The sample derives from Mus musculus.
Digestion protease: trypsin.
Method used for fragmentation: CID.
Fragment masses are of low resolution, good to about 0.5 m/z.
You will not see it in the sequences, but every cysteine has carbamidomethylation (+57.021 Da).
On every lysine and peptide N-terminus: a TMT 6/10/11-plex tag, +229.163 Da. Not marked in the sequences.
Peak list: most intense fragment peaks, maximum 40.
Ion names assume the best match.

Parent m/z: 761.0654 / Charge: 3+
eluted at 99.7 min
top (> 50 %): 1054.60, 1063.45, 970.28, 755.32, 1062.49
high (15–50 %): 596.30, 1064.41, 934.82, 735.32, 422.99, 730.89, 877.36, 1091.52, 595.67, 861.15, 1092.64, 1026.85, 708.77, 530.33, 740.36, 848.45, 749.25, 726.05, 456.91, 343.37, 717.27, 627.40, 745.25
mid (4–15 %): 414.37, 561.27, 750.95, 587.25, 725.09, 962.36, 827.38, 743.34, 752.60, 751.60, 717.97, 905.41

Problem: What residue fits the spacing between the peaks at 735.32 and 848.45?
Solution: The separation is 113.13, consistent with leucine or isoleucine (L/I) at residue mass 113.08.

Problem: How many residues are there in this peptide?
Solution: Number of residues: 19.

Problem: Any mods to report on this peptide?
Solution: No, there is none to report.

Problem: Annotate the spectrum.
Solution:
mz,ion
422.99,y7 2+
596.30,y10 2+
861.15,y16 2+
934.82,y17 2+
970.28,y18 2+
343.37,b1
414.37,b2
561.27,b3
735.32,b5
848.45,b6
905.41,b7
962.36,b8
1091.52,b9
627.40,y5-NH3
740.36,y6-NH3
827.38,y7-NH3
717.27,y13 2+ or b5-H2O
755.32,precursor-H2O 3+
1092.64,b9 iso1

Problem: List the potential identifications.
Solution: LAFSSLGGECGESLAELRR [99%]

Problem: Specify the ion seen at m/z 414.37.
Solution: Peak m/z 414.37 -> b2: the first 2 residues (LA), charge 1+.

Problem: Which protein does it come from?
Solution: Microtubule cross-linking factor 2 (Mtcl2, E1U8D0), residues 492 to 510.